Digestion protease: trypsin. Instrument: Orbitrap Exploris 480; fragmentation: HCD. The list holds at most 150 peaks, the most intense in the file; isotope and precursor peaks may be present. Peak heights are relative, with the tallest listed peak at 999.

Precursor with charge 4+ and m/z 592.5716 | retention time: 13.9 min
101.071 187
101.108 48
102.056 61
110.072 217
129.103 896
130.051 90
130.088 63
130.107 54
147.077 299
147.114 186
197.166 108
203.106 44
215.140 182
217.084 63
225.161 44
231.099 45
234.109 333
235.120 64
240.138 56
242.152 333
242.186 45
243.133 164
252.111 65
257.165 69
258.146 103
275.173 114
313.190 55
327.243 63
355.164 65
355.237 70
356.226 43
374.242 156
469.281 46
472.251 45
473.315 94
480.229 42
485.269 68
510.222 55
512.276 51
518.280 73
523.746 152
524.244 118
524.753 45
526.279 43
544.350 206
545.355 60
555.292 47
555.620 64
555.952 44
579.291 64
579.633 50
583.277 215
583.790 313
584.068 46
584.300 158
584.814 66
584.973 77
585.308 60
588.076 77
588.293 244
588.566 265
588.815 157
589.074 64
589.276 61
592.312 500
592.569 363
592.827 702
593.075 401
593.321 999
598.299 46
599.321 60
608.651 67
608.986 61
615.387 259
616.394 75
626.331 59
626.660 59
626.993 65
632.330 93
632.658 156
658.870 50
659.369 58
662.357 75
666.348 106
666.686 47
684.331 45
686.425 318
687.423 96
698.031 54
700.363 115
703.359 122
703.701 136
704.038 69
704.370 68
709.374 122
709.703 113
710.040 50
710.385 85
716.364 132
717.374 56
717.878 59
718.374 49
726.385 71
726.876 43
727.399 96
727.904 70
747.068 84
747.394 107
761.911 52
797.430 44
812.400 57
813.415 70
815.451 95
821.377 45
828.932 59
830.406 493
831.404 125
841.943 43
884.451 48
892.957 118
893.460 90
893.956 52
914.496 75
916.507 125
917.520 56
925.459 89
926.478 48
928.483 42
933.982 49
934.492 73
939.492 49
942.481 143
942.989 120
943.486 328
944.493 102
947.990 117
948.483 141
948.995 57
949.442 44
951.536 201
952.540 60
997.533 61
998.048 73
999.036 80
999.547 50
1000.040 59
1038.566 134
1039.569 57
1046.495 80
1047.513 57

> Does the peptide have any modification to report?
No, nothing to report.

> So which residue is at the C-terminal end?
Residue: lysine (K).

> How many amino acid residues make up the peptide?
Residue count: 22.

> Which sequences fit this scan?
KIEIVESDHGSKQTEAAAVVQK
P(correct): 0.99

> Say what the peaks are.
101.071: Q immonium
101.108: a1
102.056: E immonium
110.072: H immonium
129.103: y1-H2O
130.088: y1-NH3
130.107: y1-H2O iso1
147.114: y1
225.161: b2-NH3
242.152: int. AAV
242.186: b2
257.165: y2-H2O
258.146: y2-NH3
275.173: y2
313.190: int. AAAV
374.242: y3
473.315: y4
485.269: y14^3
518.280: b14^3
526.279: b9^2
544.350: y5
545.355: y5 iso1
584.973: b16^3
585.308: b16^3 iso1
588.076: precursor-H2O^4
598.299: b11^2
608.651: b17^3
608.986: b17^3 iso1
615.387: y6
616.394: y6 iso1
632.330: b18^3
658.870: y13^2
659.369: y13^2 iso1
662.357: b12^2
666.348: y19^3
666.686: y19^3 iso1
686.425: y7
687.423: y7 iso1
709.374: y20^3
709.703: y20^3 iso1
710.040: y20^3 iso2
717.878: b13-NH3^2
718.374: b13-NH3^2 iso1
726.385: b13^2
727.399: y14^2
727.904: y14^2 iso1
747.068: y21^3
815.451: y8
884.451: y17-NH3^2
892.957: y17^2
893.460: y17^2 iso1
893.956: y17^2 iso2
914.496: b8
916.507: y9
933.982: y18-NH3^2
934.492: y18-NH3^2 iso1
939.492: b18-NH3^2
942.481: y18^2
942.989: y18^2 iso1
947.990: b18^2
997.533: b19^2
999.036: y19^2
1038.566: b20-NH3^2

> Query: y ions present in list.
y1, y2, y3, y4, y5, y6, y7, y8, y9, y13, y14, y17, y18, y19, y20 and y21.

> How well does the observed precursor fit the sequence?
Theoretical m/z 592.5683; mass error +5.5 ppm.